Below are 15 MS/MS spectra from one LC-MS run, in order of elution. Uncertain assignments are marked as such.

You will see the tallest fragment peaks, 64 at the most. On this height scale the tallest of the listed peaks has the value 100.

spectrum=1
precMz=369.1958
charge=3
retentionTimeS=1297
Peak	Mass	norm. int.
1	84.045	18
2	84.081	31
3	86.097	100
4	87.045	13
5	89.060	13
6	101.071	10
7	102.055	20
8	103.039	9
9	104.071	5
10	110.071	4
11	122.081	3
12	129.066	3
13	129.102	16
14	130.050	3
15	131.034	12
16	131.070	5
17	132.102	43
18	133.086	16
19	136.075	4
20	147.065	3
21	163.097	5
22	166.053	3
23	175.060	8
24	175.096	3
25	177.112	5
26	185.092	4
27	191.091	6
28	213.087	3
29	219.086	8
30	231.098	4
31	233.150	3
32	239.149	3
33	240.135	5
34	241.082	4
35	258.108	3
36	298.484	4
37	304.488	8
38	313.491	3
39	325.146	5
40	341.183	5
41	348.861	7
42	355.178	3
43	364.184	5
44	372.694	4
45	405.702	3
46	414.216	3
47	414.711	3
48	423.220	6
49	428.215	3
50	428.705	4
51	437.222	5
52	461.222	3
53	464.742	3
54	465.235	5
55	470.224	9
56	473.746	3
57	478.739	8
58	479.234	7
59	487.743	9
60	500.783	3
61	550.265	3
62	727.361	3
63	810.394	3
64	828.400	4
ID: KEKTEQETL (prob. 90%)
Formula: C46H80N12O19
Share of listed intensity explained: 52%
Organism: Homo sapiens
Observed mass: 1104.566 Da
Order not shown by the fragments: K1-Q6
Peaks accounted for: immonium E-H2O (84.045), immonium K-NH3 (84.081), immonium L/I (86.097), immonium Q (101.071), immonium E (102.055), y1 (132.102), y2 (233.150), b2-H2O (240.135), b6-NH3^2 (364.184), b6^2 (372.694), b7-H2O^2 (428.215), b7-NH3^2 (428.705), b7^2 (437.222), b8-H2O^2 (478.739), b8-NH3^2 (479.234), b8^2 (487.743), b6-NH3 (727.361)

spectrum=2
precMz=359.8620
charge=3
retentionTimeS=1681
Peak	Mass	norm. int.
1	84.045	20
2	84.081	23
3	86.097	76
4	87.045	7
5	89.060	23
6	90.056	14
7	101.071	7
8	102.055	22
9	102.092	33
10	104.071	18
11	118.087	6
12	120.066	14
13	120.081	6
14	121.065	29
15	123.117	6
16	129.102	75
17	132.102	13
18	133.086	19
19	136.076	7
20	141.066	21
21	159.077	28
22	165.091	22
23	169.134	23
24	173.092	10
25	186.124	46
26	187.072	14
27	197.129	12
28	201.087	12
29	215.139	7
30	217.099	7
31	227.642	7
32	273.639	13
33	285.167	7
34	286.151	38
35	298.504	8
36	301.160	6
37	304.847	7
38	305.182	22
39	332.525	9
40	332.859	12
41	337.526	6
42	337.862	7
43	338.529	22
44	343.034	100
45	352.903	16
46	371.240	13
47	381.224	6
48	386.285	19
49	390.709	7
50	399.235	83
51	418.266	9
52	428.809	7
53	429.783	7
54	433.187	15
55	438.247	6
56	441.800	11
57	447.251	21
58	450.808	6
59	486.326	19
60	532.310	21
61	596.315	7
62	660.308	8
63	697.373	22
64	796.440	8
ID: RELM(+15.99)GGIGKT (prob. 99%)
Formula: C44H80N14O15S
Share of listed intensity explained: 33%
Organism: Homo sapiens
Observed mass: 1076.564 Da
Order not shown by the fragments: R1-E2, G8-K9
Peaks accounted for: immonium E-H2O (84.045), immonium K-NH3 (84.081), immonium L/I (86.097), y1-H2O (102.055), y1 (120.066), b4^2 (273.639), b2 (286.151), y3 (305.182), precursor-CH4SO^3 (338.529), a3 (371.240), b3-H2O (381.224), b3 (399.235), y4 (418.266), y6 (532.310), b6-CH4SO (596.315), b6 (660.308)

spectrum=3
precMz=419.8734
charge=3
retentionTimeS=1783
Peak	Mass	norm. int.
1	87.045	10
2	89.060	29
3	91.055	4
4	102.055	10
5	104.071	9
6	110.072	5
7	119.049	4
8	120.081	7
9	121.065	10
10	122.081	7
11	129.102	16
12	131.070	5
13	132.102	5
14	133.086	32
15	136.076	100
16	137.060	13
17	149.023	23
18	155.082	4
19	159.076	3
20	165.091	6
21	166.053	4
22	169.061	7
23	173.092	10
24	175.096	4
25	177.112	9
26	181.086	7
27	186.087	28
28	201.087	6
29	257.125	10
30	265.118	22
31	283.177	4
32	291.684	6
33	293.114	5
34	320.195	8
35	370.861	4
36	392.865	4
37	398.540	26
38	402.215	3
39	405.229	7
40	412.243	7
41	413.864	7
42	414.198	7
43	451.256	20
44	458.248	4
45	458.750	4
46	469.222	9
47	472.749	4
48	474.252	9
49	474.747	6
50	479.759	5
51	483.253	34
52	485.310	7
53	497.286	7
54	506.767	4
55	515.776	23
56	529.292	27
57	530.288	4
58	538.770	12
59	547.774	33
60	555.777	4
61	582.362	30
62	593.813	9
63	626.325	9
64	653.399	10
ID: YEKRPDFRM(+15.99) (prob. 95%)
Formula: C55H84N16O16S
Share of listed intensity explained: 43%
Organism: Homo sapiens
Observed mass: 1256.598 Da
Order not shown by the fragments: K3-D6, F7-R8
Peaks accounted for: immonium E (102.055), immonium F (120.081), immonium Y (136.076), y1 (166.053), a2 (265.118), b2 (293.114), precursor-CH4SO^3 (398.540), precursor-NH3^3 (414.198), y7-CH4SO^2 (451.256), y3 (469.222), y7-H2O^2 (474.252), y7^2 (483.253), internal KRPD (497.286), y8-CH4SO^2 (515.776), y8-H2O^2 (538.770), y8^2 (547.774)

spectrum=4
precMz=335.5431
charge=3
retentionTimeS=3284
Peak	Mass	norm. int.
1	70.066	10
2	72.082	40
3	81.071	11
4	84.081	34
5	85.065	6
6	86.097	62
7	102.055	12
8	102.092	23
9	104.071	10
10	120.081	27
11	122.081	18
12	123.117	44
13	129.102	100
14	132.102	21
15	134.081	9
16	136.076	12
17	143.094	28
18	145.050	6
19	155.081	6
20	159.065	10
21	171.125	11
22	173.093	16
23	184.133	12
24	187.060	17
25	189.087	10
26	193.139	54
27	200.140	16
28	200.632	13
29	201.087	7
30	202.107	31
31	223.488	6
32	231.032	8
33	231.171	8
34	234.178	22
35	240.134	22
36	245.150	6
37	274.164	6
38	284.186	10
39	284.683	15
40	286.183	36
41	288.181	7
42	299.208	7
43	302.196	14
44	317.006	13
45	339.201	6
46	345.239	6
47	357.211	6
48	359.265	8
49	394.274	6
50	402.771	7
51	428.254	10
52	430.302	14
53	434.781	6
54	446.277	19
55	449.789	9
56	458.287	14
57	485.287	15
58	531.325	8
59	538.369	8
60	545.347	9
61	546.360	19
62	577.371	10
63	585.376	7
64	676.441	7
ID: AEKVFAKVL (prob. 65%)
Observed mass: 1003.607 Da
Peaks accounted for: immonium V (72.082), immonium K-NH3 (84.081), immonium L/I (86.097), immonium E (102.055), immonium F (120.081), y1 (132.102), a2 (173.093), b2 (201.087), y2 (231.171), internal AKV (299.208), internal EKV-H2O (339.201), internal EKV (357.211), y3 (359.265), y7^2 (402.771), b4 (428.254), y4 (430.302), internal KVFA (446.277), y8-H2O^2 (458.287), y5 (577.371), y6 (676.441)

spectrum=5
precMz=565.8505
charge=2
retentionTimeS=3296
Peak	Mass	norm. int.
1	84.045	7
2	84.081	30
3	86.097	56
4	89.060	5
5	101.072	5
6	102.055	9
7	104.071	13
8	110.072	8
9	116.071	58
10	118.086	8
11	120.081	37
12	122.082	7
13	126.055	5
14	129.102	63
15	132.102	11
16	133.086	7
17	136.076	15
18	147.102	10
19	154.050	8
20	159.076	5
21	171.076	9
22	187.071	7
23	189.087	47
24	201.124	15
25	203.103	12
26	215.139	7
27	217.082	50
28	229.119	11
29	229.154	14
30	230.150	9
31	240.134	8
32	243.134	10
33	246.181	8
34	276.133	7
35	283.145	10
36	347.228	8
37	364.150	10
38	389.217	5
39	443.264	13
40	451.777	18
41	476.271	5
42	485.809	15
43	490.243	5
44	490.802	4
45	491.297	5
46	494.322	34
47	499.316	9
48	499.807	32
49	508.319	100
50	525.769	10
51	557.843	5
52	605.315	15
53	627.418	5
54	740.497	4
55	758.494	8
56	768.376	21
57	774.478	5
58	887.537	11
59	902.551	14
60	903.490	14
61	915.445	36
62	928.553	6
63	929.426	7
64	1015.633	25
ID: KEKKIFQIP (prob. 90%); KYKILQQIP (prob. 10%)
The evidence is split between these peptides.
Formula: C54H91N13O13
Share of listed intensity explained: 44%
Organism: Homo sapiens
Observed mass: 1129.686 Da
Order not shown by the fragments: K1-I5
Peaks accounted for (top candidate): immonium E-H2O (84.045), immonium K-NH3 (84.081), immonium L/I (86.097), immonium Q (101.072), immonium E (102.055), y1 (116.071), immonium F (120.081), y2 (229.154), a2 (230.150), b2-H2O (240.134), internal IFQ (389.217), b7-NH3^2 (443.264), b7^2 (451.777), b8-H2O^2 (499.316), b8-NH3^2 (499.807), b8^2 (508.319), b5 (627.418), b6 (774.478), b7 (902.551), b8 (1015.633)

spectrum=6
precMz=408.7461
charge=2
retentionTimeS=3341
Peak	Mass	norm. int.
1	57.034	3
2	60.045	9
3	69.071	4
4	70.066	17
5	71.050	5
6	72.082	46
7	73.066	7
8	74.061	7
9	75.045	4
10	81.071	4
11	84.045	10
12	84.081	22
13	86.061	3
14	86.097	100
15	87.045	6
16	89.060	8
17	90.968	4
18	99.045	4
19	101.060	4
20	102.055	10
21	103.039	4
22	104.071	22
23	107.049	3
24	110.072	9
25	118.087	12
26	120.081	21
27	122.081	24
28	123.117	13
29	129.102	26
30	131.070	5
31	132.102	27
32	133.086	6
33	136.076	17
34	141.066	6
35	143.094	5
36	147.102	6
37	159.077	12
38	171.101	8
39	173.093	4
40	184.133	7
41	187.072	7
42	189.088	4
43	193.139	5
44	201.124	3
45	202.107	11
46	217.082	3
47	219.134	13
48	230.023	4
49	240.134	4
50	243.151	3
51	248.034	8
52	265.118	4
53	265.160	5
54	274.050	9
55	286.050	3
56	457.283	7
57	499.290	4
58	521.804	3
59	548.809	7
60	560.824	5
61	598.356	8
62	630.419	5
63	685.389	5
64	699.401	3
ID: KELGAVSL (prob. 65%); KGDVVVSL (prob. 25%)
The evidence is split between these peptides.
Observed mass: 815.478 Da
Peaks accounted for (top candidate): immonium S (60.045), immonium V (72.082), immonium E-H2O (84.045), immonium K-NH3 (84.081), immonium L/I (86.097), immonium E (102.055), y1 (132.102), y2-H2O (201.124), y2 (219.134), b2-H2O (240.134), b5 (499.290), b6 (598.356), b7 (685.389)

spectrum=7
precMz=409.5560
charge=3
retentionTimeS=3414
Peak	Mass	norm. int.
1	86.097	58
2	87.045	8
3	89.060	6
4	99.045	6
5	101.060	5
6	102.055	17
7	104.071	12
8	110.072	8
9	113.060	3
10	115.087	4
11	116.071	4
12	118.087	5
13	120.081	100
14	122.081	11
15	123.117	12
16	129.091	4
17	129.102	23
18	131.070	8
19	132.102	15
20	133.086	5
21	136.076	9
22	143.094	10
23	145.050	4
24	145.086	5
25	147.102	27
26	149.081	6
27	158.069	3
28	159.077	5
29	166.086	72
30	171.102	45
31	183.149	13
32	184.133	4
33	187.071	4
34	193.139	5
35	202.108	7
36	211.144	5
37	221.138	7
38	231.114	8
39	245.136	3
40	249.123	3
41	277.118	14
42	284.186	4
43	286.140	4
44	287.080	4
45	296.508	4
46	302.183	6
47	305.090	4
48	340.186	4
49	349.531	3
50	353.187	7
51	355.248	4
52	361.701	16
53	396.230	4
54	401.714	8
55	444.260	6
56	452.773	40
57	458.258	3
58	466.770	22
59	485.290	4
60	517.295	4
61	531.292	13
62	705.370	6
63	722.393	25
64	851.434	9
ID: KERPPNPIEF (prob. 90%)
Formula: C56H87N15O16
Share of listed intensity explained: 49%
Organism: Homo sapiens
Observed mass: 1225.646 Da
Order not shown by the fragments: K1-N6, P7-I8
Peaks accounted for: immonium L/I (86.097), immonium E (102.055), immonium F (120.081), y1 (166.086), internal PI-CO (183.149), internal PI (211.144), y2-H2O (277.118), internal PIE (340.186), b6-NH3^2 (353.187), b6^2 (361.701), b7-NH3^2 (401.714), b8-NH3^2 (458.258), b8^2 (466.770), b9^2 (531.292), b6-NH3 (705.370), b6 (722.393)

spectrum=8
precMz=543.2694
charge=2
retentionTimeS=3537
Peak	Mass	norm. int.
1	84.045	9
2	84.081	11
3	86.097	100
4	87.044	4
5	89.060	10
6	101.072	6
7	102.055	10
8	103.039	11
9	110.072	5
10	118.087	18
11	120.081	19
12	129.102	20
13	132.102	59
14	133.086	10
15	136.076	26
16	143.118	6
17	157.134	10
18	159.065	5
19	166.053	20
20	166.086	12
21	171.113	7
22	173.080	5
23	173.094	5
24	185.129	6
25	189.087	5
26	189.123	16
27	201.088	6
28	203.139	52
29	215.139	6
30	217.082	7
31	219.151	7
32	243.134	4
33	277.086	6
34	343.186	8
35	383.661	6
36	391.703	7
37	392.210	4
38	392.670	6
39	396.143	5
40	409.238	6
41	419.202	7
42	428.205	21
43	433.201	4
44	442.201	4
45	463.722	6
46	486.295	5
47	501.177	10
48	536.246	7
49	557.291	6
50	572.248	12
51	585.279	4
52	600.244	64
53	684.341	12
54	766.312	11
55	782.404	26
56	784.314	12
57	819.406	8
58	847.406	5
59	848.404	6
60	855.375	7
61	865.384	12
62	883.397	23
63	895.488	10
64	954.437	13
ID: SEM(+15.99)HVPSVAL (prob. 99%)
Formula: C46H76N12O16S
Share of listed intensity explained: 53%
Organism: Homo sapiens
Observed mass: 1084.524 Da
Order not shown by the fragments: S1-E2, M3-H4, P6-S7
Peaks accounted for: immonium E-H2O (84.045), immonium L/I (86.097), immonium E (102.055), immonium H (110.072), y1 (132.102), internal VA-CO (143.118), internal VA (171.113), y2-H2O (185.129), a2 (189.087), y2 (203.139), b2 (217.082), internal EM(+15.99) (277.086), b7-H2O^2 (383.661), b7^2 (392.670), b8-H2O^2 (433.201), b8^2 (442.201), y5 (486.295), b4 (501.177), b5-CH4SO (536.246), a5 (572.248), b5 (600.244), b7-H2O (766.312), b8-H2O (865.384), b8 (883.397), b9 (954.437)

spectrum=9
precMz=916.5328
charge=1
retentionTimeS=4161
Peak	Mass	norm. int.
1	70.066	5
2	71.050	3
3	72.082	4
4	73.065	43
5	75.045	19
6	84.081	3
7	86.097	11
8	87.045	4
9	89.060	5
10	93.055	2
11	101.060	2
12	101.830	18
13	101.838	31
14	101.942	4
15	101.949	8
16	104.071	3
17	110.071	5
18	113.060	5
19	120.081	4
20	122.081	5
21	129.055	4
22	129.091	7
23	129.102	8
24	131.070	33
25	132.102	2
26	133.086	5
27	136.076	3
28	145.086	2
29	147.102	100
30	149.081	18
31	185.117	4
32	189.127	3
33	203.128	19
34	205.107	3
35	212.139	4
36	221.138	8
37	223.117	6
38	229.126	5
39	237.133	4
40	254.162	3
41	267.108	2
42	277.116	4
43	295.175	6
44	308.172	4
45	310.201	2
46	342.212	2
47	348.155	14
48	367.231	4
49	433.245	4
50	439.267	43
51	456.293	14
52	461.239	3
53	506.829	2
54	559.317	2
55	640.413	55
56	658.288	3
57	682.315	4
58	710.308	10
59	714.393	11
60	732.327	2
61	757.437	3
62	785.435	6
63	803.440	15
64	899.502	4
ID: FEAIPRAL (prob. 90%)
Formula: C43H69N11O11
Share of listed intensity explained: 28%
Organism: Homo sapiens
Observed mass: 915.526 Da
Order not shown by the fragments: F1-E2, P5-R6
Peaks accounted for: immonium P (70.066), immonium L/I (86.097), immonium F (120.081), y1 (132.102), b2 (277.116), b3 (348.155), a4 (433.245), y4-NH3 (439.267), y4 (456.293), b4 (461.239), y6 (640.413), b6 (714.393), a7 (757.437), b7 (785.435), precursor-NH3 (899.502)

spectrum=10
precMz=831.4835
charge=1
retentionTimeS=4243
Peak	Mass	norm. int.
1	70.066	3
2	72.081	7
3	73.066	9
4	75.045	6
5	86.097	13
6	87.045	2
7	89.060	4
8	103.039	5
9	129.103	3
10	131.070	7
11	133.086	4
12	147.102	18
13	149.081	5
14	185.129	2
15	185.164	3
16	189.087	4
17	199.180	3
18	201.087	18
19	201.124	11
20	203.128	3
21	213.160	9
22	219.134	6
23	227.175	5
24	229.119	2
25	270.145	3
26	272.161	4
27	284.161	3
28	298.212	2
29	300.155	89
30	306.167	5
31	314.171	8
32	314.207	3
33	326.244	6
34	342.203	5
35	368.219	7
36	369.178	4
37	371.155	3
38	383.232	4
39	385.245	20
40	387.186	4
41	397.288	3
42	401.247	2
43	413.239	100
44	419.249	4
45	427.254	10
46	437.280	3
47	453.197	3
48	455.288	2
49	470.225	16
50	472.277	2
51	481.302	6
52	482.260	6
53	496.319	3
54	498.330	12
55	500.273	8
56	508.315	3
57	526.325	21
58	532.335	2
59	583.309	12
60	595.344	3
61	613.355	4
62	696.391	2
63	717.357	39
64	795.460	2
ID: AEVLISTV (prob. 95%)
Formula: C37H66N8O13
Share of listed intensity explained: 62%
Organism: Homo sapiens
Observed mass: 830.476 Da
Order not shown by the fragments: A1-E2, T7-V8
Peaks accounted for: immonium V (72.081), immonium L/I (86.097), internal VL-CO (185.164), internal ST (189.087), internal LI-CO (199.180), b2 (201.087), y2-H2O (201.124), internal VL (213.160), y2 (219.134), internal LI (227.175), internal EV (229.119), a3 (272.161), b3 (300.155), y3 (306.167), internal LIS (314.207), internal VLI (326.244), internal EVL (342.203), a4 (385.245), b4 (413.239), y4 (419.249), internal EVLI (455.288), a5 (498.330), b5-H2O (508.315), b5 (526.325), y5 (532.335), b6-H2O (595.344), b6 (613.355), b7-H2O (696.391)

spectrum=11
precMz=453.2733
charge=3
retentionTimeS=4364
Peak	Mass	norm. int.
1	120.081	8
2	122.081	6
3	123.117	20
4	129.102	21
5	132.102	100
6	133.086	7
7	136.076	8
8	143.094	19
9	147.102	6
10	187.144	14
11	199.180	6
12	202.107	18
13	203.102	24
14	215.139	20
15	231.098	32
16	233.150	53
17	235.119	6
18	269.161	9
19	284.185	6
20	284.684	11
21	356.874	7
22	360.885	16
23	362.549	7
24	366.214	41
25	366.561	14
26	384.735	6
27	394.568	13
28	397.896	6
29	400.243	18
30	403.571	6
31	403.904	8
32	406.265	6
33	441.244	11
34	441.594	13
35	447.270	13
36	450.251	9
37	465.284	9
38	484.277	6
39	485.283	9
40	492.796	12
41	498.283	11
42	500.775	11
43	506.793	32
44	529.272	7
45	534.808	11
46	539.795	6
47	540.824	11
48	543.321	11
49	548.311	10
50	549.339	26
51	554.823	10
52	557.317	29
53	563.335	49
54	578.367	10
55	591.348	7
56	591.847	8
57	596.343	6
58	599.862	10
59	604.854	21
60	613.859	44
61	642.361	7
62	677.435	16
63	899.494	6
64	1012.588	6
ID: KERDLKEILTL (prob. 99%)
Formula: C60H108N16O19
Share of listed intensity explained: 41%
Organism: Homo sapiens
Observed mass: 1356.798 Da
Order not shown by the fragments: K1-D4, K6-E7
Peaks accounted for: y1 (132.102), y2-H2O (215.139), y2 (233.150), y7-H2O^2 (406.265), b7-H2O^2 (441.244), precursor-H2O^3 (447.270), b7^2 (450.251), b8-NH3^2 (498.283), b8^2 (506.793), b4 (529.272), b9-NH3^2 (554.823), b9^2 (563.335), b10-H2O^2 (604.854), b10^2 (613.859), b5 (642.361), b7 (899.494), b8 (1012.588)
Further peaks fit a co-eluting peptide: TEVIVPHL/2 at m/z 454.27, with b2 (231.098), y2 (269.161), y3 (366.214), y4 (465.284), y5 (578.367), y6 (677.435)

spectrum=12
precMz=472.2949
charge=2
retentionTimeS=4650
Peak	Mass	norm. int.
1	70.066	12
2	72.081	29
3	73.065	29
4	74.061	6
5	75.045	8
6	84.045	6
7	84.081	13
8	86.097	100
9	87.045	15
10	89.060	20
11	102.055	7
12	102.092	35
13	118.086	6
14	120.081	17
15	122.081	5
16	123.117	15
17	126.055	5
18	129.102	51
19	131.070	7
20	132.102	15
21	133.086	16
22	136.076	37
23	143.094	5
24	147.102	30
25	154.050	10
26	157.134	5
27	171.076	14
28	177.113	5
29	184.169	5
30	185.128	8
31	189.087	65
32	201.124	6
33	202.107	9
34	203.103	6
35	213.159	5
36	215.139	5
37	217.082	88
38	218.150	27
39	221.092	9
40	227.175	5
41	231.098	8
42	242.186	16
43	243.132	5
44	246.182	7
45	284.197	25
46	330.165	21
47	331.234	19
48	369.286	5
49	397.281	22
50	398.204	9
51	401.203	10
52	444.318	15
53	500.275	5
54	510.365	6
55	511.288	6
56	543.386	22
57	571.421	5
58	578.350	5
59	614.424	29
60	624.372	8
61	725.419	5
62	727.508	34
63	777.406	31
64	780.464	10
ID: SELAVILKA (prob. 99%)
Formula: C43H78N10O13
Share of listed intensity explained: 55%
Organism: Homo sapiens
Observed mass: 942.575 Da
Order not shown by the fragments: S1-E2, K8-A9
Peaks accounted for: immonium V (72.081), immonium E-H2O (84.045), immonium K-NH3 (84.081), immonium L/I (86.097), immonium E (102.055), internal LA-CO (157.134), internal LA (185.128), a2 (189.087), y2-NH3 (201.124), internal VI (213.159), internal EL-CO (215.139), b2 (217.082), y2 (218.150), internal IL (227.175), internal LK (242.186), internal EL (243.132), internal LAV (284.197), b3 (330.165), y3 (331.234), internal LAVI (397.281), b4 (401.203), y4 (444.318), b5 (500.275), y5 (543.386), y6 (614.424), y7 (727.508)

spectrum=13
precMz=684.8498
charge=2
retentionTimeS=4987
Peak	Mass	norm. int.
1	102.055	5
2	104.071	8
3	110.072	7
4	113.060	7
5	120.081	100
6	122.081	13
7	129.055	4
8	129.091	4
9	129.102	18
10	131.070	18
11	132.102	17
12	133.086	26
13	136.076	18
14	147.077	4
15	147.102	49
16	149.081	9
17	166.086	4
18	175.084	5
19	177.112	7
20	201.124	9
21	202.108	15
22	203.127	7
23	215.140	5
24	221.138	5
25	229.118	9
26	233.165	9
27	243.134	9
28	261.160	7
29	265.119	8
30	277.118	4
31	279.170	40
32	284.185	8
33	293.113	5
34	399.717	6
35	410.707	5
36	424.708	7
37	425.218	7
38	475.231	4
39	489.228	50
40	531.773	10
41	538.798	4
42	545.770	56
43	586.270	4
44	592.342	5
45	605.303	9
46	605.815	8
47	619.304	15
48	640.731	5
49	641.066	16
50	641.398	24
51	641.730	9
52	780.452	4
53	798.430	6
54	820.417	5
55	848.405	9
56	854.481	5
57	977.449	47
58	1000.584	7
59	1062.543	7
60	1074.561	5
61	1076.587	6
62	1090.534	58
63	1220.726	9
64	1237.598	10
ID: YEHRYVELFL (prob. 99%)
Formula: C66H93N15O17
Share of listed intensity explained: 58%
Organism: Homo sapiens
Observed mass: 1367.685 Da
Order not shown by the fragments: Y1-E2, H3-R4, Y5-V6
Peaks accounted for: immonium E (102.055), immonium H (110.072), immonium F (120.081), y1 (132.102), immonium Y (136.076), internal VE-CO (201.124), internal EL-CO (215.140), internal VE (229.118), internal EL (243.134), y2-H2O (261.160), a2 (265.119), y2 (279.170), b2 (293.113), b6^2 (424.708), b7^2 (489.228), y8^2 (538.798), b8^2 (545.770), b4 (586.270), b9^2 (619.304), b6 (848.405), b7 (977.449), a8 (1062.543), y8 (1076.587), b8 (1090.534), b9 (1237.598)

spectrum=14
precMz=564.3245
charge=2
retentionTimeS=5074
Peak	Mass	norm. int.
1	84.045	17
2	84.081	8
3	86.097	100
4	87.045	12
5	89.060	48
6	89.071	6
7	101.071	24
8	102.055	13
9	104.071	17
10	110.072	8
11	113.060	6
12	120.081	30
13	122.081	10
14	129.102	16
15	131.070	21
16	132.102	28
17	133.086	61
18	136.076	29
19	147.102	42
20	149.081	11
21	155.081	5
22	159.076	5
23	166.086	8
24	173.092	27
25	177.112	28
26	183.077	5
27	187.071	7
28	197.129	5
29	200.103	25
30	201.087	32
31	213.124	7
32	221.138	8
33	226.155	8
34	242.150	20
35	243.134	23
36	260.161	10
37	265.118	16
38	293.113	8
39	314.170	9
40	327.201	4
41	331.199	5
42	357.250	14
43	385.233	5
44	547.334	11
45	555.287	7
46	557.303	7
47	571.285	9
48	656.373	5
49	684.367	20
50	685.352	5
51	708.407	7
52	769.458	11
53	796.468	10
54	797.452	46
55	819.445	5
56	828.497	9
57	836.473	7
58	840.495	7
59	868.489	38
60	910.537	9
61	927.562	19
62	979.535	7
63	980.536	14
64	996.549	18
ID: AEVDRIIAQL (prob. 99%)
Formula: C49H86N14O16
Share of listed intensity explained: 47%
Organism: Homo sapiens
Observed mass: 1126.634 Da
Order not shown by the fragments: A1-E2, D4-R5
Peaks accounted for: immonium E-H2O (84.045), immonium L/I (86.097), immonium Q (101.071), immonium E (102.055), y1 (132.102), a2 (173.092), b2-H2O (183.077), b2 (201.087), y2-H2O (242.150), y2-NH3 (243.134), y2 (260.161), y3-NH3 (314.170), y3 (331.199), b5 (571.285), a6 (656.373), b6 (684.367), a7 (769.458), b7 (797.452), y7 (828.497), a8 (840.495), b8 (868.489), y8-NH3 (910.537), y8 (927.562), b9 (996.549)

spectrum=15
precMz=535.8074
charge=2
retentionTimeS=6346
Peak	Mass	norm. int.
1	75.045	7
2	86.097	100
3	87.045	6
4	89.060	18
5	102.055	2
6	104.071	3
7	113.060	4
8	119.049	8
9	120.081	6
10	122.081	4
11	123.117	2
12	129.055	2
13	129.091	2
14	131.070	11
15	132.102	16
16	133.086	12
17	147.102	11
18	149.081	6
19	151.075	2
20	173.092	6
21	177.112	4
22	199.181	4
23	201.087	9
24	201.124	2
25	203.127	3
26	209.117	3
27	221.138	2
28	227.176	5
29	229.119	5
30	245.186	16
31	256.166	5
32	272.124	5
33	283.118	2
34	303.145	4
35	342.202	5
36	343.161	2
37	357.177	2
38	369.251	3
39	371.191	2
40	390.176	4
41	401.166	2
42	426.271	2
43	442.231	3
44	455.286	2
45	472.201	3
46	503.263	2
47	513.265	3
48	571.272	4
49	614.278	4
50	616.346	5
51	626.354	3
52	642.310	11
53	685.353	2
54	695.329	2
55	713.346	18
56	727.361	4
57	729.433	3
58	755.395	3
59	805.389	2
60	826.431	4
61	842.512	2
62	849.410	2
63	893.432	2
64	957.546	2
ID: AEAEAVAALLL (prob. 99%)
Formula: C48H83N11O16
Share of listed intensity explained: 52%
Organism: Homo sapiens
Observed mass: 1069.600 Da
Order not shown by the fragments: A1-E2
Peaks accounted for: immonium L/I (86.097), immonium E (102.055), y1 (132.102), a2 (173.092), b2 (201.087), y2-H2O (227.176), y2 (245.186), internal AAL (256.166), b3 (272.124), internal AALL (369.251), internal AEAV (371.191), b4 (401.166), b5 (472.201), b6 (571.272), b7 (642.310), a8 (685.353), b8-H2O (695.329), b8 (713.346), b9 (826.431)

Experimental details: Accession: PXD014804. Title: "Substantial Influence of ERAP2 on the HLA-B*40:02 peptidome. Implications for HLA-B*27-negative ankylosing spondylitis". Organism(s): Homo sapiens. Sample conditions: strain: HMy2.C1R transfected with HLA-B*40:02; material: B lymphoblastoid cells; extract: HLA class I-bound peptides (W6/32 immunoaffinity, acid elution). These peptides were analyzed without prior protease digestion. Instrument: Q Exactive, HCD.